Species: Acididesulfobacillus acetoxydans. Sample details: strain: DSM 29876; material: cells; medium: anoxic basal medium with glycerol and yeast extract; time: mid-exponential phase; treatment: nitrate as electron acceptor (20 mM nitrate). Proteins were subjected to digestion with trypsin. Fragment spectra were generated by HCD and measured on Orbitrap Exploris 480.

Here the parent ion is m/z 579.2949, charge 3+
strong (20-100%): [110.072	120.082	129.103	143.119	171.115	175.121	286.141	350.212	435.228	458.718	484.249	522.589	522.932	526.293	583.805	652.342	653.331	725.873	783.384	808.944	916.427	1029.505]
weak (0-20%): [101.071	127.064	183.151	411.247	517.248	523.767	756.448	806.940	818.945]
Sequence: GLDFHDFMTLVRER
Confidence: 0.90
Lower-ranked matches: nothing close
Mods: none
Molecular formula: C77H118N22O22S
Calculated monoisotopic mass: 1734.8512 Da
Explained intensity: 60%
From protein: UDP-N-acetylmuramoylalanine--D-glutamate ligase (murD, A0A8S0X6Y9)
Residues: 372-385
Assigned peaks: 110.072 is H immonium, 120.082 is F immonium, 143.119 is a2, 171.115 is b2, 175.121 is y1, 286.141 is b3, 484.249 is y11^3, 526.293 is y8^2, 583.805 is y9^2, 652.342 is y10^2, 725.873 is y11^2, 756.448 is y6-NH3, 783.384 is y12^2